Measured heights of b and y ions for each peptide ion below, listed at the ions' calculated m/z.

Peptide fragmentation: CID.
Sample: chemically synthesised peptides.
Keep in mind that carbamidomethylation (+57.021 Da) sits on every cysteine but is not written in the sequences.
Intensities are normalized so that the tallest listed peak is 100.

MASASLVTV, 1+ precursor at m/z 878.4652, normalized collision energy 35
290.12 = 1 [b(3)], 318.20 = 1 [y(3)], 361.15 = 2 [b(4)]
431.29 = 2 [y(4)], 448.19 = 2 [b(5)], 518.32 = 2 [y(5)]
561.27 = 28 [b(6)], 589.36 = 7 [y(6)], 660.34 = 100 [b(7)]
676.39 = 4 [y(7)], 747.42 = 1 [y(8)], 761.39 = 42 [b(8)]

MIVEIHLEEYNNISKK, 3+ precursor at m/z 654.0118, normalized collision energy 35
245.13 = 4 [b(2)], 275.21 = 1 [y(2)], 295.19 = 1 [y(5) 2+]
344.20 = 1 [b(3)], 352.21 = 1 [y(6) 2+], 362.20 = 1 [b(6) 2+]
362.24 = 1 [y(3)], 418.74 = 1 [b(7) 2+], 433.74 = 1 [y(7) 2+]
473.24 = 1 [b(4)], 475.32 = 1 [y(4)], 483.26 = 1 [b(8) 2+]
498.26 = 1 [y(8) 2+], 562.78 = 1 [y(9) 2+], 586.33 = 1 [b(5)]
589.37 = 1 [y(5)], 619.32 = 1 [y(10) 2+], 629.31 = 1 [b(10) 2+]
686.33 = 1 [b(11) 2+], 687.85 = 5 [y(11) 2+], 703.41 = 1 [y(6)]
723.39 = 1 [b(6)], 743.36 = 1 [b(12) 2+], 744.40 = 7 [y(12) 2+]
799.90 = 2 [b(13) 2+], 808.92 = 15 [y(13) 2+], 836.47 = 1 [b(7)]
843.41 = 1 [b(14) 2+], 858.45 = 100 [y(14) 2+], 866.47 = 1 [y(7)]
907.46 = 1 [b(15) 2+], 914.99 = 15 [y(15) 2+], 965.51 = 1 [b(8)]
995.52 = 1 [y(8)], 1094.56 = 1 [b(9)], 1124.56 = 1 [y(9)]
1237.64 = 1 [y(10)], 1257.62 = 1 [b(10)], 1374.70 = 1 [y(11)]
1485.70 = 1 [b(12)], 1598.79 = 1 [b(13)], 1685.82 = 1 [b(14)]

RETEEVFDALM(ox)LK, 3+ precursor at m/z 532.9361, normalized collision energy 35
204.12 = 1 [y(3) 2+], 258.62 = 1 [b(4) 2+], 260.20 = 7 [y(2)]
286.15 = 1 [b(2)], 296.18 = 2 [y(5) 2+], 323.15 = 3 [b(5) 2+]
353.69 = 5 [y(6) 2+], 372.68 = 26 [b(6) 2+], 387.20 = 3 [b(3)]
407.23 = 29 [y(3)], 427.23 = 94 [y(7) 2+], 446.21 = 45 [b(7) 2+]
476.76 = 12 [y(8) 2+], 503.73 = 39 [b(8) 2+], 516.24 = 9 [b(4)]
520.32 = 48 [y(4)], 539.25 = 6 [b(9) 2+], 541.28 = 1 [y(9) 2+]
591.35 = 36 [y(5)], 595.79 = 22 [b(10) 2+], 605.80 = 2 [y(10) 2+]
645.28 = 53 [b(5)], 669.31 = 25 [b(11) 2+], 706.38 = 73 [y(6)]
725.85 = 26 [b(12) 2+], 744.35 = 100 [b(6)], 853.45 = 41 [y(7)]
891.42 = 5 [b(7)], 952.52 = 2 [y(8)], 1006.45 = 3 [b(8)]
1077.48 = 3 [b(9)], 1190.57 = 1 [b(10)], 1210.60 = 1 [y(10)]

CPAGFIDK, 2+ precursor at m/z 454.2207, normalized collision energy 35
147.11 = 14 [y(1)], 258.09 = 16 [b(2)], 261.65 = 2 [y(4) 2+]
262.14 = 32 [y(2)], 290.16 = 1 [y(5) 2+], 325.68 = 3 [y(6) 2+]
329.13 = 44 [b(3)], 374.21 = 47 [y(7) 2+], 375.22 = 44 [y(3)]
386.15 = 4 [b(4)], 522.29 = 21 [y(4)], 533.22 = 8 [b(5)]
579.31 = 96 [y(5)], 646.30 = 14 [b(6)], 650.35 = 100 [y(6)]
747.40 = 29 [y(7)], 761.33 = 27 [b(7)]

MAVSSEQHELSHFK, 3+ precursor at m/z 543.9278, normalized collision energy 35
203.08 = 12 [b(2)], 294.18 = 1 [y(2)], 302.15 = 6 [b(3)]
316.18 = 1 [y(5) 2+], 380.70 = 1 [y(6) 2+], 389.19 = 1 [b(4)]
431.24 = 1 [y(3)], 435.69 = 1 [b(8) 2+], 449.23 = 1 [y(7) 2+]
476.22 = 1 [b(5)], 500.21 = 2 [b(9) 2+], 513.26 = 2 [y(8) 2+]
518.27 = 1 [y(4)], 556.76 = 1 [b(10) 2+], 577.78 = 3 [y(9) 2+]
600.27 = 1 [b(11) 2+], 605.26 = 1 [b(6)], 621.30 = 10 [y(10) 2+]
631.36 = 1 [y(5)], 664.82 = 71 [y(11) 2+], 668.80 = 1 [b(12) 2+]
714.35 = 100 [y(12) 2+], 733.32 = 1 [b(7)], 742.34 = 2 [b(13) 2+]
749.87 = 80 [y(13) 2+], 760.40 = 1 [y(6)], 870.38 = 1 [b(8)]
897.46 = 1 [y(7)], 1025.52 = 1 [y(8)], 1328.62 = 1 [y(11)]

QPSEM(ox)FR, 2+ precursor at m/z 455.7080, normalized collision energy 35
175.12 = 38 [y(1)], 226.12 = 42 [b(2)], 299.64 = 1 [y(4) 2+]
313.15 = 1 [b(3)], 322.19 = 74 [y(2)], 343.15 = 100 [y(5) 2+]
391.68 = 2 [y(6) 2+], 442.19 = 1 [b(4)], 469.22 = 56 [y(3)]
589.23 = 1 [b(5)], 598.27 = 13 [y(4)], 685.30 = 33 [y(5)]
736.30 = 1 [b(6)], 782.35 = 1 [y(6)]

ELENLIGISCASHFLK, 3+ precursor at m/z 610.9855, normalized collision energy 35
204.14 = 1 [y(3) 2+], 243.13 = 2 [b(2)], 260.20 = 1 [y(2)]
316.18 = 1 [y(5) 2+], 351.70 = 1 [y(6) 2+], 372.18 = 1 [b(3)]
407.27 = 2 [y(3)], 431.72 = 2 [y(7) 2+], 475.23 = 13 [y(8) 2+]
486.22 = 1 [b(4)], 531.77 = 6 [y(9) 2+], 544.32 = 1 [y(4)]
560.28 = 100 [y(10) 2+], 599.30 = 57 [b(5)], 616.83 = 52 [y(11) 2+]
631.36 = 2 [y(5)], 673.37 = 27 [y(12) 2+], 702.39 = 2 [y(6)]
712.39 = 1 [b(6)], 712.85 = 1 [b(13) 2+], 730.39 = 49 [y(13) 2+]
769.41 = 1 [b(7)], 786.38 = 17 [b(14) 2+], 794.91 = 32 [y(14) 2+]
842.92 = 1 [b(15) 2+], 851.45 = 2 [y(15) 2+], 862.42 = 1 [y(7)]
882.49 = 1 [b(8)], 949.46 = 3 [y(8)], 969.53 = 1 [b(9)]
1062.54 = 1 [y(9)], 1119.56 = 1 [y(10)]

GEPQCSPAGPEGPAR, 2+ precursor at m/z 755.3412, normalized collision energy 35
246.16 = 1 [y(2)], 284.12 = 1 [b(3)], 342.18 = 1 [y(7) 2+]
343.21 = 1 [y(3)], 400.23 = 3 [y(4)], 412.18 = 1 [b(4)]
426.22 = 1 [y(9) 2+], 529.27 = 1 [y(5)], 549.75 = 1 [y(11) 2+]
572.21 = 2 [b(5)], 626.33 = 4 [y(6)], 659.25 = 4 [b(6)]
662.31 = 100 [y(13) 2+], 683.35 = 5 [y(7)], 726.83 = 1 [y(14) 2+]
827.34 = 3 [b(8)], 851.44 = 11 [y(9)], 884.36 = 2 [b(9)]
938.47 = 6 [y(10)], 981.41 = 1 [b(10)], 1098.50 = 5 [y(11)]
1110.45 = 2 [b(11)], 1167.47 = 1 [b(12)], 1226.56 = 1 [y(12)]
1264.53 = 1 [b(13)], 1323.61 = 1 [y(13)], 1335.56 = 1 [b(14)]

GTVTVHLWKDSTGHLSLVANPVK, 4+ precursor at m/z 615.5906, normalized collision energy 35
229.14 = 1 [y(4) 2+], 246.18 = 1 [y(2)], 258.14 = 1 [b(3)]
298.16 = 1 [b(6) 2+], 314.19 = 1 [y(6) 2+], 341.53 = 1 [b(9) 3+]
343.23 = 3 [y(3)], 359.19 = 1 [b(4)], 359.89 = 1 [y(10) 3+]
408.88 = 1 [b(11) 3+], 412.58 = 1 [y(12) 3+], 414.25 = 1 [y(8) 2+]
441.59 = 1 [y(13) 3+], 442.57 = 1 [b(12) 3+], 457.28 = 3 [y(4)]
458.26 = 1 [b(5)], 461.57 = 1 [b(13) 3+], 470.79 = 3 [y(9) 2+]
479.93 = 1 [y(14) 3+], 507.26 = 13 [b(14) 3+], 511.79 = 2 [b(9) 2+]
522.63 = 4 [y(15) 3+], 528.31 = 11 [y(5)], 539.32 = 14 [y(10) 2+]
544.95 = 14 [b(15) 3+], 569.31 = 5 [b(10) 2+], 573.97 = 15 [b(16) 3+]
584.65 = 9 [y(16) 3+], 595.32 = 7 [b(6)], 611.66 = 1 [b(17) 3+]
618.36 = 1 [y(12) 2+], 622.35 = 2 [y(17) 3+], 627.38 = 14 [y(6)]
644.68 = 3 [b(18) 3+], 661.88 = 10 [y(13) 2+], 668.03 = 28 [y(18) 3+]
668.36 = 28 [b(19) 3+], 691.86 = 2 [b(13) 2+], 701.06 = 31 [y(19) 3+]
706.38 = 2 [b(20) 3+], 708.40 = 10 [b(7)], 719.39 = 14 [y(14) 2+]
734.74 = 100 [y(20) 3+], 740.47 = 12 [y(7)], 760.39 = 23 [b(14) 2+]
767.76 = 87 [y(21) 3+], 783.44 = 5 [y(15) 2+], 801.44 = 1 [y(22) 3+]
816.93 = 2 [b(15) 2+], 827.50 = 23 [y(8)], 860.44 = 2 [b(16) 2+]
876.48 = 5 [y(16) 2+], 894.48 = 4 [b(8)], 916.99 = 5 [b(17) 2+]
933.02 = 4 [y(17) 2+], 940.58 = 5 [y(9)], 1002.04 = 3 [b(19) 2+]
1022.58 = 1 [b(9)], 1051.08 = 1 [y(19) 2+], 1059.06 = 2 [b(20) 2+]
1077.64 = 1 [y(10)], 1101.61 = 1 [y(20) 2+], 1107.59 = 1 [b(21) 2+]
1134.66 = 1 [y(11)], 1137.61 = 1 [b(10)], 1224.64 = 1 [b(11)]
1382.71 = 1 [b(13)]

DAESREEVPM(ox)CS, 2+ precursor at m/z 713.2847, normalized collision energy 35
266.08 = 1 [y(2)], 316.11 = 1 [b(3)], 403.15 = 1 [b(4)]
409.17 = 1 [b(7) 2+], 413.12 = 1 [y(3)], 507.23 = 1 [b(9) 2+]
510.17 = 87 [y(4)], 555.73 = 1 [y(9) 2+], 559.25 = 1 [b(5)]
580.75 = 1 [b(10) 2+], 609.24 = 5 [y(5)], 620.25 = 1 [y(10) 2+]
655.77 = 1 [y(11) 2+], 660.76 = 6 [b(11) 2+], 688.29 = 1 [b(6)]
738.28 = 1 [y(6)], 817.33 = 5 [b(7)], 867.32 = 1 [y(7)]
916.40 = 100 [b(8)], 1013.45 = 1 [b(9)], 1023.42 = 1 [y(8)]
1110.46 = 1 [y(9)], 1160.49 = 1 [b(10)], 1239.50 = 1 [y(10)]
1320.52 = 1 [b(11)]

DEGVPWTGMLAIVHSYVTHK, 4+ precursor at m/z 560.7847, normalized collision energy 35
245.08 = 38 [b(2)], 284.17 = 8 [y(2)], 302.10 = 18 [b(3)]
367.70 = 1 [y(6) 2+], 385.22 = 7 [y(3)], 385.55 = 7 [y(10) 3+]
401.17 = 53 [b(4)], 423.24 = 8 [y(11) 3+], 436.22 = 1 [y(7) 2+]
466.92 = 5 [y(12) 3+], 484.29 = 2 [y(4)], 485.93 = 37 [y(13) 3+]
498.22 = 3 [b(5)], 519.61 = 38 [y(14) 3+], 542.30 = 25 [y(9) 2+]
577.82 = 53 [y(10) 2+], 581.64 = 2 [y(15) 3+], 634.36 = 42 [y(11) 2+]
647.01 = 10 [y(17) 3+], 647.35 = 10 [y(5)], 666.02 = 66 [y(18) 3+]
684.30 = 13 [b(6)], 698.68 = 3 [b(19) 3+], 699.88 = 24 [y(12) 2+]
709.03 = 1 [y(19) 3+], 728.39 = 100 [y(13) 2+], 734.38 = 1 [y(6)]
785.35 = 6 [b(7)], 797.39 = 1 [b(15) 2+], 842.37 = 9 [b(8)]
871.44 = 3 [y(7)], 871.96 = 3 [y(15) 2+], 878.92 = 2 [b(16) 2+]
928.46 = 1 [b(17) 2+], 970.51 = 1 [y(8)], 973.41 = 6 [b(9)]
1047.51 = 1 [b(19) 2+], 1086.49 = 1 [b(10)], 1157.53 = 1 [b(11)]

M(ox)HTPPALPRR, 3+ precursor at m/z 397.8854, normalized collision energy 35
143.05 = 1 [b(2) 2+], 166.11 = 1 [y(2) 2+], 175.12 = 6 [y(1)]
214.64 = 9 [y(3) 2+], 242.10 = 1 [b(4) 2+], 271.18 = 2 [y(4) 2+]
285.10 = 42 [b(2)], 290.63 = 1 [b(5) 2+], 306.70 = 2 [y(5) 2+]
326.15 = 2 [b(6) 2+], 331.22 = 2 [y(2)], 355.23 = 23 [y(6) 2+]
382.69 = 2 [b(7) 2+], 386.15 = 42 [b(3)], 403.75 = 44 [y(7) 2+]
428.27 = 18 [y(3)], 454.28 = 100 [y(8) 2+], 483.20 = 3 [b(4)]
509.27 = 2 [b(9) 2+], 522.81 = 11 [y(9) 2+], 541.36 = 2 [y(4)]
580.25 = 1 [b(5)], 612.39 = 2 [y(5)], 651.29 = 6 [b(6)]
709.45 = 3 [y(6)], 764.38 = 1 [b(7)], 806.50 = 1 [y(7)]

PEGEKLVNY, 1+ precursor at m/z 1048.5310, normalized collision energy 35
296.12 = 1 [y(2)], 395.19 = 1 [y(3)], 413.17 = 15 [b(4)]
508.28 = 1 [y(4)], 541.26 = 26 [b(5)], 636.37 = 49 [y(5)]
654.35 = 26 [b(6)], 753.41 = 100 [b(7)], 765.41 = 2 [y(6)]
822.44 = 18 [y(7)], 867.46 = 59 [b(8)], 951.48 = 2 [y(8)]